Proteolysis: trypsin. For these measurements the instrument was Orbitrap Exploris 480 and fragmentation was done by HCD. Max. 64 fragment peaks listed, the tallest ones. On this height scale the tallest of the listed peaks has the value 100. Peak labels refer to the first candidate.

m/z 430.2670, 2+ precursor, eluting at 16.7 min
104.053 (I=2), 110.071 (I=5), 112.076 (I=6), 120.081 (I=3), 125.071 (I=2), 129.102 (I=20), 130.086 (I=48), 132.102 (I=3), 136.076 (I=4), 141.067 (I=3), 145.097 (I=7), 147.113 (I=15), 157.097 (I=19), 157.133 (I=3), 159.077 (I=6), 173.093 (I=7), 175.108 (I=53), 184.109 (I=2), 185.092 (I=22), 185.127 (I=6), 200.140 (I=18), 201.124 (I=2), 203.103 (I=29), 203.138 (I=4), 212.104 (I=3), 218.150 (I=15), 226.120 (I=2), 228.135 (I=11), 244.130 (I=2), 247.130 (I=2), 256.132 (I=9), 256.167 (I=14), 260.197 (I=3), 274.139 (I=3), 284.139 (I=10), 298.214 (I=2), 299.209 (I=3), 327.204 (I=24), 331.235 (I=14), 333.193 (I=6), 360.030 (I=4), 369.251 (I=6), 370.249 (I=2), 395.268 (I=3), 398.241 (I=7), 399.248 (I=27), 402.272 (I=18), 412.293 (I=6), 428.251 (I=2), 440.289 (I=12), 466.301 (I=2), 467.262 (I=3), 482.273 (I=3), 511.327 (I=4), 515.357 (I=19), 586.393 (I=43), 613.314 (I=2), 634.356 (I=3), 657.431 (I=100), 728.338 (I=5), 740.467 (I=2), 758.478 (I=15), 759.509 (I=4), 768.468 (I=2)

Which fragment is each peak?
[(147.113, "y1"), (218.150, "y2"), (331.235, "y3"), (402.272, "y4"), (515.357, "y5"), (586.393, "y6"), (657.431, "y7"), (758.478, "y8"), (203.103, "b2"), (274.139, "b3"), (129.102, "y1-H2O"), (130.086, "y1-NH3"), (200.140, "y2-H2O"), (201.124, "y2-NH3"), (740.467, "y8-H2O"), (185.092, "b2-H2O"), (256.132, "b3-H2O"), (175.108, "a2"), (145.097, "internal-TA-CO"), (173.093, "internal-TA"), (226.120, "internal-TAA-H2O"), (244.130, "internal-TAA"), (256.167, "internal-AAL"), (298.214, "internal-LAL"), (327.204, "internal-AALA"), (369.251, "internal-ALAL")]

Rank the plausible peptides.
TTAALALAK
Probability: 99%
Lower-ranked matches: none found

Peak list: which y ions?
y1, y2, y3, y4, y5, y6, y7 and y8.

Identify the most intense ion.
The peak at m/z 657.431 belongs to y7, i.e. the last 7 residues (AALALAK), charge 1+.

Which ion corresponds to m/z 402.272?
Peak m/z 402.272 -> y4: the last 4 residues (ALAK), charge 1+.